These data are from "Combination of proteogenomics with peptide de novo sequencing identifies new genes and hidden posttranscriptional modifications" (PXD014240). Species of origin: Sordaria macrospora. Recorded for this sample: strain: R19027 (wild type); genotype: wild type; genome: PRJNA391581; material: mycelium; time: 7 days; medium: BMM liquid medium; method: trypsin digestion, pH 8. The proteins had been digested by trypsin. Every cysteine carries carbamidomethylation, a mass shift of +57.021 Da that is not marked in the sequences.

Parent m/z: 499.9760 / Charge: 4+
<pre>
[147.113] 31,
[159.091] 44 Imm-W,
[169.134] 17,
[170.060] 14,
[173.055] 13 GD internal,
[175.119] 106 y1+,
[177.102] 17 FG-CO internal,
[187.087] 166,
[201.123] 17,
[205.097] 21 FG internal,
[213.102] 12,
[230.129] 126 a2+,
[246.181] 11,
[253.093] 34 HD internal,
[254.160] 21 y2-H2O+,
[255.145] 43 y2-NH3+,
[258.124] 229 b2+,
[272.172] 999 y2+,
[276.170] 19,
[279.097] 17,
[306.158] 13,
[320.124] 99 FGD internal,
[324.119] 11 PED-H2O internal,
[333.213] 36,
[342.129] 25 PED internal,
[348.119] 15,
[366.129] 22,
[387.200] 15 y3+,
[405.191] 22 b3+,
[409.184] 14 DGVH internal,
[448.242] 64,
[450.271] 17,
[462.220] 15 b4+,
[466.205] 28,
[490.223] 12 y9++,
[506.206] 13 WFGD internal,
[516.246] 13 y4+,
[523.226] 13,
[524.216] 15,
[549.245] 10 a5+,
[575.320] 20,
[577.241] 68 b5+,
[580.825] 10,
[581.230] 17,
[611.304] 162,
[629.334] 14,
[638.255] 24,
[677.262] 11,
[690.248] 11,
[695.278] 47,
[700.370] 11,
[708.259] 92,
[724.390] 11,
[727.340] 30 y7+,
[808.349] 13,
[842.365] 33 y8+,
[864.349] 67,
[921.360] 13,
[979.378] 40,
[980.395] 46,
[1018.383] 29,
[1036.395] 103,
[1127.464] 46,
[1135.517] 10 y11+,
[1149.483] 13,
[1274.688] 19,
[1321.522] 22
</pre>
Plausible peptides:
#1 AWFGDLGDGVHDGGPEDPR 99%
Elemental formula: C87H121N25O30 | Matched intensity: 60% | Backbone bonds with an ion: 12 of 18 | Protein: General stress protein FMN-binding split barrel domain-containing protein (SMACR_00802, A0A8S8ZZU6) | Protein's organism: Sordaria macrospora | Order taken from the database: A1-W2, L6-D8, G9-V10, G13-P15
Probably mixed in: FKDALKPVFNNLYDSVK (4+, m/z 500.27): y1+ (147.11), y2+ (246.18), b2+ (276.17), y3+ (333.21), y4+ (448.24), b5+ (575.32), y5+ (611.30), y6+ (724.39), b11+ (1274.69)